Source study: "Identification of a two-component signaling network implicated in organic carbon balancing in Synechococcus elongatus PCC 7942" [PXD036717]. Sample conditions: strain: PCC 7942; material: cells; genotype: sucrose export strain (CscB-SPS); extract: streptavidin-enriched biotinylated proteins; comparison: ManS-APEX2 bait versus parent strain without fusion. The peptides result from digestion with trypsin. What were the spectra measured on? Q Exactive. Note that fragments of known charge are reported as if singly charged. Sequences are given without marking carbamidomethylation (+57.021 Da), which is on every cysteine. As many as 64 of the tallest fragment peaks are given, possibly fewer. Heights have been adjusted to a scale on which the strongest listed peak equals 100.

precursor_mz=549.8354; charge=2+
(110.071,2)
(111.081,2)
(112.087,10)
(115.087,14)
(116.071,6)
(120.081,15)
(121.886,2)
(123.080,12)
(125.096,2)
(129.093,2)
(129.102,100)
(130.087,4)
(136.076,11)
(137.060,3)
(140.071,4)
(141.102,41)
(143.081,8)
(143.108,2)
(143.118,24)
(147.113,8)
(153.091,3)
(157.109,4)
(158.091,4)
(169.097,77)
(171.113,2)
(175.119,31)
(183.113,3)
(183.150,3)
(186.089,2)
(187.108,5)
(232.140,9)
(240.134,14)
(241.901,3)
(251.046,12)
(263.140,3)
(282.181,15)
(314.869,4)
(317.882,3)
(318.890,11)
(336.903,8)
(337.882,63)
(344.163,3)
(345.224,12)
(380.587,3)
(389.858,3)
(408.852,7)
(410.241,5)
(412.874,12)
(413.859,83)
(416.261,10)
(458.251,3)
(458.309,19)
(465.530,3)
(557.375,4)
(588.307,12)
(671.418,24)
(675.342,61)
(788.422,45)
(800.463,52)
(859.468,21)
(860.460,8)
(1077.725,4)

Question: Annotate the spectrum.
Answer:
immonium R-NH3 112.087
a_2+ 143.118
y_1-H2O+ 157.109
y_1-NH3+ 158.091
b_2+ 171.113
y_1+ 175.119
y_2+ 232.140
b_5-NH3++ 263.140
b_3-NH3+ 282.181
y_3+ 345.224
b_4-H2O+ 410.241
y_4+ 458.309
y_5+ 557.375
y_6+ 671.418
y_7+ 800.463

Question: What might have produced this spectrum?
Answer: {"GLKENVIIGR": 0.99}

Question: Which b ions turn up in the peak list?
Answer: b2.